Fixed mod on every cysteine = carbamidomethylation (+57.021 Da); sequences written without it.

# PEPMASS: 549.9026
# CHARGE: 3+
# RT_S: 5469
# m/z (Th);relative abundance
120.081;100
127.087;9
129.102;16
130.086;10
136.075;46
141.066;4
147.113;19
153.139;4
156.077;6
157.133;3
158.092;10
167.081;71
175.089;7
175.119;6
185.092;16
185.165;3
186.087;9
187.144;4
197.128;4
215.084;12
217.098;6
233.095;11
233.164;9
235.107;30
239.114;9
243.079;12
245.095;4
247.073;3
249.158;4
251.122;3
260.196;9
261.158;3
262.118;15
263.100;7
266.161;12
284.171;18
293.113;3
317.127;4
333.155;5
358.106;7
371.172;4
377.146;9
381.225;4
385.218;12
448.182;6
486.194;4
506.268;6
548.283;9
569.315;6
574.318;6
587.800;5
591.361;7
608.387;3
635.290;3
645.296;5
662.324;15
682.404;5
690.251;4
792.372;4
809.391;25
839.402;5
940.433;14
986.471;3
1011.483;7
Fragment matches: 147.11 [y1], 284.17 [y2], 385.22 [y3], 548.28 [y4], 662.32 [y5], 809.39 [y6], 940.43 [y7], 129.10 [y1-H2O], 130.09 [y1-NH3], 266.16 [y2-H2O], 645.30 [y5-NH3], 792.37 [y6-NH3], 243.08 [b2-H2O], 358.11 [b3-H2O], 690.25 [b6-H2O], 233.10 [a2], 158.09 [int NA-CO], 186.09 [int NA], 235.11 [int DF-CO], 239.11 [int TH], 247.07 [int MD], 262.12 [int FN], 263.10 [int DF], 317.13 [int NAM], 333.16 [int FNA], 377.15 [int DFN], 448.18 [int DFNA], 120.08 [imm F], 136.08 [imm Y]
Proposed peptides:
- EMDFNAMFNYTHK - 0.99
Modifications: none | Elemental formula: C73H102N18O22S2 | Backbone bonds with an ion: 7 of 12 | Measured neutral mass: 1646.686 Da | Stretches of unproven order: E1-A6

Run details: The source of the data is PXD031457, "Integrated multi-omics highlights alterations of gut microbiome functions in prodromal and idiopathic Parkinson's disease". Sample details: organism: human gut metagenome; material: feces. The sample was digested using trypsin. Data acquired on Q Exactive HF.